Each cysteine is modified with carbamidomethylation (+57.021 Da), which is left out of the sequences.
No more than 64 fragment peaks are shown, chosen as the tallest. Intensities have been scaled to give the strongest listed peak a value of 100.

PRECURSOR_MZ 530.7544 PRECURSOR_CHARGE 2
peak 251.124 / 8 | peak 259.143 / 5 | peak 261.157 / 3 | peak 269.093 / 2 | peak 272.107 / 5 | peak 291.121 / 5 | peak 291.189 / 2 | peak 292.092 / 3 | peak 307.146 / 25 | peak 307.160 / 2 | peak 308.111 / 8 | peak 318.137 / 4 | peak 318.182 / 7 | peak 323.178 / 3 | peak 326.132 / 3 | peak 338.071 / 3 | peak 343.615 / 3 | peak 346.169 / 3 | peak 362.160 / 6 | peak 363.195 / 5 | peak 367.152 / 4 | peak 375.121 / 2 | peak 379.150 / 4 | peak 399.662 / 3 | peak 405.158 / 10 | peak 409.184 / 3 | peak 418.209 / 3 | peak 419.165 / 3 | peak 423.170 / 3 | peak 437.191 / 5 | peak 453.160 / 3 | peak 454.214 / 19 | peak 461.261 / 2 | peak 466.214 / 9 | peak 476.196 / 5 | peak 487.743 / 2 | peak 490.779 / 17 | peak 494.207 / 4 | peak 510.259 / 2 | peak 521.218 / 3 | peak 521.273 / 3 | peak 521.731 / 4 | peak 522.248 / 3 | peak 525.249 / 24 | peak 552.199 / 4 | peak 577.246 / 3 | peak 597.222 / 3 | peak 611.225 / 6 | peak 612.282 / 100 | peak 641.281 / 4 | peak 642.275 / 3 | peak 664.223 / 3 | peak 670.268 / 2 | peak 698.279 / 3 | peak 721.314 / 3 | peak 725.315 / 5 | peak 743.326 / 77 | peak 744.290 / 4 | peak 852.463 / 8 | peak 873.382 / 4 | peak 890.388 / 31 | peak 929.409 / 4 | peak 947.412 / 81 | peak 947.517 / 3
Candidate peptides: {"LGFMSAFCK": "firm, 99%"}
Precursor error: +5.7 ppm
Bonds covered: 7 of 8
Observed mass: 1059.494 Da
Fragment assignments: {"307.146": "y2", "454.214": "y3", "525.249": "y4", "612.282": "y5", "743.326": "y6", "890.388": "y7", "947.412": "y8", "318.182": "b3", "437.191": "y3-NH3", "725.315": "y6-H2O", "929.409": "y8-H2O", "423.170": "internal GFMS"}

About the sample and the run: The protease used was trypsin. The measurements were made on timsTOF Pro.